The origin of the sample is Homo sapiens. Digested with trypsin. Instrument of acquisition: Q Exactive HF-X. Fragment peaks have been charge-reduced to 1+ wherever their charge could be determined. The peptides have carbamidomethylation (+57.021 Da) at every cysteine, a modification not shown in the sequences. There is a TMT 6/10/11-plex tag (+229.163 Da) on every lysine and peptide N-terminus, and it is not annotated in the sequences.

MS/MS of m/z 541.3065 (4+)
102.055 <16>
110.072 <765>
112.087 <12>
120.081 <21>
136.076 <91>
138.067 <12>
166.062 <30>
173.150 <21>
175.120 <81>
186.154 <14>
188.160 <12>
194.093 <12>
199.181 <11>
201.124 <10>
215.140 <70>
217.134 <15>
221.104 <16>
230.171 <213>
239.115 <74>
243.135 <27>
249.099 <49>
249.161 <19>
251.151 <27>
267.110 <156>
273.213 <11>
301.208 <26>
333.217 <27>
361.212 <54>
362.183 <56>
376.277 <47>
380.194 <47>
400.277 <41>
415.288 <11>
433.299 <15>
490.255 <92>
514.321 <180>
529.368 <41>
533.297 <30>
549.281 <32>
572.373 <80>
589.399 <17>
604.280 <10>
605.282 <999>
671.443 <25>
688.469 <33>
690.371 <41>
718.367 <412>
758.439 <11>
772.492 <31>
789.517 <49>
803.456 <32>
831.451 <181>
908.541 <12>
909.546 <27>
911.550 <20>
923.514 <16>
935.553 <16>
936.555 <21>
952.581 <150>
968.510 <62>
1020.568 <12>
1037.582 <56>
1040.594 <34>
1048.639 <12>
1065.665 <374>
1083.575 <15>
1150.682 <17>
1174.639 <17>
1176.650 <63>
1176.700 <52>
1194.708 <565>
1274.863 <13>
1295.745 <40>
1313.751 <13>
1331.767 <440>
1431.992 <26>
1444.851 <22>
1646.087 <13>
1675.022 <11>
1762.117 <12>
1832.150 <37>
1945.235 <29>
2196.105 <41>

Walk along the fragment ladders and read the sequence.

For precursor m/z 541.3065 and charge 4+: neutral mass 2161.197 Da.

Starting from water plus a proton (19.018), the y series reads from the C-terminus:
y1 175.120: +156.102 = R
y3 589.399: +414.279 = perhaps G + K(+229.16) (order unknown)
y4 688.469: +99.070 = V
y5 789.517: +101.048 = T
y6 952.581: +163.064 = Y
y7 1065.665: +113.084 = L/I
y8 1194.708: +129.043 = E
y9 1331.767: +137.059 = H
y10 1444.851: +113.084 = L/I
End of the y ladder to MH+: 717.35 = an unassigned stretch

With a proton (1.007) as the starting point, the b ladder from the N-terminus reads:
b1 361.212: +360.205 = M with the terminal +229.16
b2 490.255: +129.043 = E
b3 605.282: +115.027 = D
b4 718.367: +113.085 = L/I
b5 831.451: +113.084 = L/I
b6 968.510: +137.059 = H

So far the sequence reads MEDLLHELYTV[414.279]R, with masses in place of the unread parts. L stands for leucine or isoleucine, which have the same mass.

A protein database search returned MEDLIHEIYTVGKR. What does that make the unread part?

GK(+229.16) weighs 414.279, for the gap of 414.279.
Whole peptide: calculated 2161.197 Da, measured 2161.197.

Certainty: near certain, 99%
Explained peaks:
| m/z | ion |
|---|---|
| 605.28 | b3 |
| 110.07 | H immonium |
| 1194.71 | y8 |
| 1331.77 | y9 |
| 718.37 | b4 |
| 1065.67 | y7 |
| 230.17 | tag ion |
| 831.45 | b5 |
| 267.11 | int HE |
| 952.58 | y6 |
| 490.26 | b2 |
| 136.08 | Y immonium |
| 175.12 | y1 |
| 572.37 | y3-NH3 |
| 239.12 | int HE-CO |
| 215.14 | int EI-CO |
| 968.51 | b6 |
| 362.18 | int IHE-H2O |
| 361.21 | b1 |
| 1176.70 | y8-H2O |
| 789.52 | y5 |
| 249.10 | int HE-H2O |
| 380.19 | int IHE |
| 690.37 | a4 |
| 688.47 | y4 |
| 803.46 | a5 |
| 549.28 | b7++ |
| 772.49 | y5-NH3 |
| 333.22 | a1 |
| 243.14 | int EI |
| 251.15 | int IH |
| 671.44 | y4-NH3 |
| 1444.85 | y10 |
| 589.40 | y3 |
| 935.55 | y6-NH3 |
| 102.06 | E immonium |
| 1313.75 | y9-H2O |
| 1048.64 | y7-NH3 |
| 112.09 | R-NH3 immonium |
| 415.29 | int GK |
| 201.12 | int TV |